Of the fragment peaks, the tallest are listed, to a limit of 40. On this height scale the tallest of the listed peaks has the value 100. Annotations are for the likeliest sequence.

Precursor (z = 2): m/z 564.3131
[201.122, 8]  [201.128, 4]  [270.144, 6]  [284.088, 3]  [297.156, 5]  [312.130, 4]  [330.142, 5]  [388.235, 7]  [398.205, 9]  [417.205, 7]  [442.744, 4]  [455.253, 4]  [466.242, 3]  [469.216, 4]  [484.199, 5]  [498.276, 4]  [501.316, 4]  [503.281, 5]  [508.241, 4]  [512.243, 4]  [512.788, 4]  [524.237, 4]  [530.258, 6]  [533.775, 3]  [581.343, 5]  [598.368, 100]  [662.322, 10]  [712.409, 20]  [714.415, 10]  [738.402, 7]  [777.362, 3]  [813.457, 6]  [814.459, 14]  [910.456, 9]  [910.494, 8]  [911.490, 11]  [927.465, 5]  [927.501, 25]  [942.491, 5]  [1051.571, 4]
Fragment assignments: 388.235 y3+ +VNR; 501.316 y4+ +L; 598.368 y5+ +P; 712.409 y6+ +N; 813.457 y7+ +T; 927.501 y8+ +N; 201.122 b2+ +SL; 530.258 b5+ +NTN; 581.343 y5-NH3+; 455.253 y8-H2O++; 297.156 b3-H2O+; 398.205 b4-H2O+; 512.243 b5-H2O+; 312.130 internal NTN-H2O; 330.142 internal NTN
Rank 1: SLNTNPLVNR
Confidence: secure
Next best: none
Mass error: +1.9 ppm; Share of listed intensity explained: 60%; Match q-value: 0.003; From protein: D-erythrulose 1-phosphate 3-epimerase (eryC, Q2YIQ3); Residues: 6-15; Species: Brucella abortus; Peptide ends: one end was not made by the enzyme; Order not shown by the fragments: S1-L2, V8-R10

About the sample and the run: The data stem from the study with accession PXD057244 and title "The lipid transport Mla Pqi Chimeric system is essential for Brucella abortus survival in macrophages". The material is from Brucella abortus. The proteins were cleaved with trypsin. Note that the instrument was timsTOF Pro.